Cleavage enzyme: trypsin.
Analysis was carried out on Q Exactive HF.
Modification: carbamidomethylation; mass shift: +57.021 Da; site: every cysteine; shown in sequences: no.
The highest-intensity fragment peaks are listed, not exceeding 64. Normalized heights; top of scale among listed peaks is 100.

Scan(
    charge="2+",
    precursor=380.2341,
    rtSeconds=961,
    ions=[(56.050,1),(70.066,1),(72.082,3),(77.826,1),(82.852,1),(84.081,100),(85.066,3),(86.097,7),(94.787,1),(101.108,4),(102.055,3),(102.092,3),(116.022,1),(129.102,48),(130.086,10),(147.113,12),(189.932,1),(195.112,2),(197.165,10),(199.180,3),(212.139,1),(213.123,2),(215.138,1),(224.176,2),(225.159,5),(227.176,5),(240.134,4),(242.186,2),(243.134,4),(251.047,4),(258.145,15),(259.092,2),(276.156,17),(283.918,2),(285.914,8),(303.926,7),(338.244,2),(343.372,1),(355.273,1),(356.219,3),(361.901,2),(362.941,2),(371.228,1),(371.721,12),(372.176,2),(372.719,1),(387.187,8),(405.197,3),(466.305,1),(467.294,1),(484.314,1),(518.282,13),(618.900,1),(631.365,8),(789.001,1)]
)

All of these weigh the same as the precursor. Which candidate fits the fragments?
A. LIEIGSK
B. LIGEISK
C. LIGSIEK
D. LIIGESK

C, peptide LIGSIEK. Matched b and y ions: 3 for A, 2 for B, 5 for C and 2 for D.

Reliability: probable, 95%
Fragment matches:
y1 147.113
y2 276.156
b2 227.176
b4 371.228
b5 484.314
y1-H2O 129.102
y1-NH3 130.086
y2-H2O 258.145
b5-H2O 466.305
a2 199.180
parent-NH3^2+ 371.721
internal GSIE 387.187
imm. K-NH3 84.081
imm. L/I 86.097
imm. K 101.108
imm. E 102.055